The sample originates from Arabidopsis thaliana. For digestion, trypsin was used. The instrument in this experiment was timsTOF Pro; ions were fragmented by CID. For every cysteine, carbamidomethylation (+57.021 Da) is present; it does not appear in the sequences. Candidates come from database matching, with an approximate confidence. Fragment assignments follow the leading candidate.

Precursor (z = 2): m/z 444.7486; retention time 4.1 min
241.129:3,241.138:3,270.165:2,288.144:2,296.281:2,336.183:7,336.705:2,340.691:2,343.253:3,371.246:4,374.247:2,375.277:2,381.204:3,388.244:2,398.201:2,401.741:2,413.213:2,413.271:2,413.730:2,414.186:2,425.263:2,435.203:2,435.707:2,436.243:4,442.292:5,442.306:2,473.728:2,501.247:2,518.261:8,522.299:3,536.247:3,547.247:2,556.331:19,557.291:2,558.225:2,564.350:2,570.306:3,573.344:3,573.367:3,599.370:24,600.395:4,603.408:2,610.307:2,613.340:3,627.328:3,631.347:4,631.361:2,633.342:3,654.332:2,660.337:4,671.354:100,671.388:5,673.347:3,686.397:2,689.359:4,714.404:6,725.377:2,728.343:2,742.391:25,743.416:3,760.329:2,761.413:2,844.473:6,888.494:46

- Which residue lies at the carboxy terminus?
  K = lysine.

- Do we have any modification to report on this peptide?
  Negative.

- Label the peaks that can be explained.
  m/z 518.261: y5
m/z 631.347: y6
m/z 371.246: b3
m/z 556.331: b5
m/z 671.354: b6
m/z 336.183: b6^2+
m/z 742.391: b7
m/z 613.340: y6-H2O
m/z 241.129: b2-NH3
m/z 654.332: b6-NH3
m/z 343.253: a3
m/z 436.243: prec-NH3^2+
m/z 888.494: prec

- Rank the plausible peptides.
  1. TRLANDAK (very likely)

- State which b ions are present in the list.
  b3, b5, b6 and b7.

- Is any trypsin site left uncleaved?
  missed=1; after R2.